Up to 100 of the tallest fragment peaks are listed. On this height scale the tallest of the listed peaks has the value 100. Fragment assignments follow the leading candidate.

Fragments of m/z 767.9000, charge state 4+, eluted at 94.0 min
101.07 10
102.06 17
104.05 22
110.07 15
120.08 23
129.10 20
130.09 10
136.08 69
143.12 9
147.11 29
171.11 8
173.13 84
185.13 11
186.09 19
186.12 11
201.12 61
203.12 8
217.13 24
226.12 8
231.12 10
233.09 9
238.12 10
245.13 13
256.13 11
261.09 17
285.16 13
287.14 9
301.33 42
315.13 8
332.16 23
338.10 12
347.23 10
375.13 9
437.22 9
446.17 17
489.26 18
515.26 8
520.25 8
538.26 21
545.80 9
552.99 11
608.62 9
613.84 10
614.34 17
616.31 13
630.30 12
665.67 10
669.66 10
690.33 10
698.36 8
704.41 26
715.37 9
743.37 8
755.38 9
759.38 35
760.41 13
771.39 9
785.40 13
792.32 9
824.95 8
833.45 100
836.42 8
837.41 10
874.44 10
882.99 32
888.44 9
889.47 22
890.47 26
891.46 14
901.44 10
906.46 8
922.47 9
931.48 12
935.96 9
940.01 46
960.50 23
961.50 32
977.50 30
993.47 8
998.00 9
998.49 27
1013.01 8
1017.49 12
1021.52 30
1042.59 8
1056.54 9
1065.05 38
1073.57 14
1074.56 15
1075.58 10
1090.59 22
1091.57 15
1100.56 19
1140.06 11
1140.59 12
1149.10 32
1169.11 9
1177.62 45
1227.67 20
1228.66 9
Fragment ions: 147.11 y1 +K, 704.41 y12 2+, 833.45 y14 2+ +EE, 882.99 y15 2+ +V, 940.01 y16 2+ +N, 1021.52 y17 2+ +Y, 1065.05 y18 2+ +S, 1100.56 y19 2+ +A, 1149.10 y20 2+ +P, 1177.62 y21 2+ +G, 785.40 y21 3+, 201.12 b2 +TV, 332.16 b3 +M, 616.31 b6 +VAN, 715.37 b7 +V, 129.10 y1-H2O, 130.09 y1-NH3, 1075.58 y9-NH3, 760.41 y13-NH3 2+, 824.95 y14-NH3 2+, 931.48 y16-NH3 2+, 1013.01 y17-NH3 2+, 1056.54 y18-NH3 2+, 1091.57 y19-H2O 2+, 1140.59 y20-NH3 2+, 1169.11 y21-NH3 2+, 698.36 b7-NH3, 755.38 b8-NH3, 922.47 b10-H2O, 173.13 a2, 143.12 internal-VA-CO, 171.11 internal-VA, 186.09 internal-AN, 203.12 internal-VM-CO, 226.12 internal-GPA, 231.12 internal-VM, 238.12 internal-PAS-H2O, 256.13 internal-PAS, 285.16 internal-VAN, 102.06 imm. E, 104.05 imm. M, 136.08 imm. Y
Potential peptides:
1. TVMVANVGPASYNVEETLTTLRYANRAK: 90%
Modified residues: none
Molecular formula: C133H218N38O43S
Precursor mass error: -1.7 ppm
Protein: Kinesin-like protein KIF3B (Kif3b, Q61771)
Location: 311-338
Measured neutral mass: 3067.571 Da

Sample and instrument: The sample is from Mus musculus. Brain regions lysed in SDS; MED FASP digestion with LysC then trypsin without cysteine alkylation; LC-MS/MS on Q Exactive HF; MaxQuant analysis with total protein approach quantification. Recorded for this sample: strain: C57BL/10J; extract: SDS lysate, MED FASP LysC and trypsin digest. The digesting enzyme was trypsin. The instrument was Q Exactive HF, and the fragmentation method was HCD.